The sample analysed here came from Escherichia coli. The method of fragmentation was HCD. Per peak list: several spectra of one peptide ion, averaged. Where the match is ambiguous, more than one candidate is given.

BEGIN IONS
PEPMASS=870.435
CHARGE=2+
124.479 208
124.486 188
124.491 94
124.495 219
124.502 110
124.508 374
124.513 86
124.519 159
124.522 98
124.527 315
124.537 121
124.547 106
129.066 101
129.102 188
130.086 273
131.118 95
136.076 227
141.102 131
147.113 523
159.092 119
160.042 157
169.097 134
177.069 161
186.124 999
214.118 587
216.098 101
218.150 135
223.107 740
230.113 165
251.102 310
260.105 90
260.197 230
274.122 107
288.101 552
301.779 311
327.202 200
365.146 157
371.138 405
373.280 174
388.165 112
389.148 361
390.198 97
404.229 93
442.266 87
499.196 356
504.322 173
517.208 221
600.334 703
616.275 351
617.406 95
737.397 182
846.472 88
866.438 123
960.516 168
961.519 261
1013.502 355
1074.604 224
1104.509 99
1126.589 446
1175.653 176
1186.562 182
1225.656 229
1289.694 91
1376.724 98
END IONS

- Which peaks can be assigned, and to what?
  y1 = 147.113, y2 = 260.197, y3 = 373.280, y4 = 504.322, y5 = 617.406, y7 = 846.472, y8 = 960.516, b2 = 251.102, b3 = 365.146, y1-18 = 129.102, y1-17 = 130.086, a2 = 223.107, immonium Y = 136.076

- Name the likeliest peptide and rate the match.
  1. SYNSNTLNNDIMLIK 99%

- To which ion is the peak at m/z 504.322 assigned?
  The peak at m/z 504.322 belongs to y4, i.e. the last 4 residues (MLIK), charge 1+.

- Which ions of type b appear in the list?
  b2 and b3.